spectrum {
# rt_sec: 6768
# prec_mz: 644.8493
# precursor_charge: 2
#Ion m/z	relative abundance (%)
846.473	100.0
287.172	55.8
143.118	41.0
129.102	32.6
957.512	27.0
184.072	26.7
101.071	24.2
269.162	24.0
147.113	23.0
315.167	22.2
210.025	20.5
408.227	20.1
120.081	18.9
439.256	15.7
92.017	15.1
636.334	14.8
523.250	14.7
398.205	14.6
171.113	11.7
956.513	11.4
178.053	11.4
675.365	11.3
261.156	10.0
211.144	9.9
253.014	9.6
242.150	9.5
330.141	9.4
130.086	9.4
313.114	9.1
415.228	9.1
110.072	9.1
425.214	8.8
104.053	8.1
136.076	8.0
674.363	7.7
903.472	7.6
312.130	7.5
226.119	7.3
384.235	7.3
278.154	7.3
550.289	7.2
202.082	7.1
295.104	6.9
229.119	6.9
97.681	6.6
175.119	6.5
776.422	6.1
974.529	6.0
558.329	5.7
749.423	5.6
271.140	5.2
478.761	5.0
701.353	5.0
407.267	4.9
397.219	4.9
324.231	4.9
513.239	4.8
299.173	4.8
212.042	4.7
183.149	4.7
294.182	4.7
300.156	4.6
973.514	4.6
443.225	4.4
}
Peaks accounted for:
ion	m/z
immonium Q	101.071
immonium F	120.081
y1-H2O	129.102
y1-NH3	130.086
internal GI-CO	143.118
y1	147.113
internal GI	171.113
internal PL-CO	183.149
b3-H2O	184.072
b3	202.082
internal PL	211.144
internal QP	226.119
internal LD	229.119
internal IQ	242.150
y2	261.156
a4	287.172
internal GIQ	299.173
b4	315.167
y3	408.227
y7-NH3²⁺	415.228
b5-H2O	425.214
internal PLLD	439.256
b5	443.225
y8-H2O²⁺	478.761
y4	523.250
y5	636.334
y6	749.423
y7	846.473
y8-H2O	956.513
y8-NH3	957.512
y8	974.529
Proposed peptide: GSGIQPLLDFNK, probability 99%
Calculated monoisotopic mass: 1287.6823 Da; Precursor error: +1.4 ppm; Bond coverage: 9 of 11; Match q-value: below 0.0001; From protein: carbonic anhydrase (LtaPh_0605600, A0A640K967); Order taken from the database: G1-G3

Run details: Species in the dataset: Leishmania tarentolae and Trypanosoma cruzi cruzi. Proteolytic enzyme: trypsin. Acquired on Q Exactive.